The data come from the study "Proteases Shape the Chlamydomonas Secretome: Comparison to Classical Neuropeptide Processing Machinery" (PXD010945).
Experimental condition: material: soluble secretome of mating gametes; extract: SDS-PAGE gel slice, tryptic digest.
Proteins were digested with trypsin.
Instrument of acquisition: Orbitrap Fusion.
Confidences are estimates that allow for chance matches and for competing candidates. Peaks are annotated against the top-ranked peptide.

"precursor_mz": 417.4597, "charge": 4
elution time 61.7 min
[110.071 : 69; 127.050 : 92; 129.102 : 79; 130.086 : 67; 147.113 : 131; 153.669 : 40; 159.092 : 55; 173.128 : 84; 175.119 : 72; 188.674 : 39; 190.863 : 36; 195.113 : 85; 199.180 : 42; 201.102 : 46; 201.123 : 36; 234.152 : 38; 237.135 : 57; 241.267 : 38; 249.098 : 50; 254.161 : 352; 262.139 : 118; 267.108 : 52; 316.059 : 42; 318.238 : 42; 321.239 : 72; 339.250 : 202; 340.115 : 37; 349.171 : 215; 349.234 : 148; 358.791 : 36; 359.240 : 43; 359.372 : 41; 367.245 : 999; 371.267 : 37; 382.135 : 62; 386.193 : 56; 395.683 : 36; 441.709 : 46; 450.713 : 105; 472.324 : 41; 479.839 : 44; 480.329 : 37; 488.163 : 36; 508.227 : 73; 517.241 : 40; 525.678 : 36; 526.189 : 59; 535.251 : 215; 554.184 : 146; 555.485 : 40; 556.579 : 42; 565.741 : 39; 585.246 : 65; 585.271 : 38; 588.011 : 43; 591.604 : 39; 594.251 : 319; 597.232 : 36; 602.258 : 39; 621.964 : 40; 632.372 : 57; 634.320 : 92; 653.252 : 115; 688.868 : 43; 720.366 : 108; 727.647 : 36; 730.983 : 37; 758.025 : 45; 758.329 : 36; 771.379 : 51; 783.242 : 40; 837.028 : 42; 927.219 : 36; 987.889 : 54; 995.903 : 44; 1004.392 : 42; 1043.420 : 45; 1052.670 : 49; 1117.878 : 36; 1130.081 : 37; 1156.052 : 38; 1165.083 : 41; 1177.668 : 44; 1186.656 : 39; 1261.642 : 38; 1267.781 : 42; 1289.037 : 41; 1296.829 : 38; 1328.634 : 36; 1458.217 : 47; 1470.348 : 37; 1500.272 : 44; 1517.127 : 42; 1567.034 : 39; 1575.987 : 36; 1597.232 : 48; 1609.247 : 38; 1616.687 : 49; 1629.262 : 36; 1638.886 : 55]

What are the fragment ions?
  147.11 y1
  262.14 y2
  349.17 y3
  535.25 y4
  634.32 y5
  771.38 y6
  386.19 y6^2
  450.71 y7^2
  508.23 y8^2
  565.74 y9^2
  594.25 y10^2
  254.16 b2
  367.25 b3
  480.33 b4
  129.10 y1-18
  130.09 y1-17
  517.24 y4-18
  441.71 y7-18^2
  585.25 y10-18^2
  237.14 b2-17
  349.23 b3-18
  175.12 b3-18^2
  339.25 a3
  249.10 EH-18 internal
  267.11 EH internal
  382.14 DEH internal
  110.07 imm. H
  159.09 imm. W

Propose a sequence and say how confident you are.
RPLIGDDEHVWSDK (0.99)

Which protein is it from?
phosphoenolpyruvate carboxykinase (ATP) (CHLRE_02g141400v5, A8J0N7), residues 306 to 319.

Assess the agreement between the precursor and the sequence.
m/z (calc) = 417.4600; error = -0.8 ppm.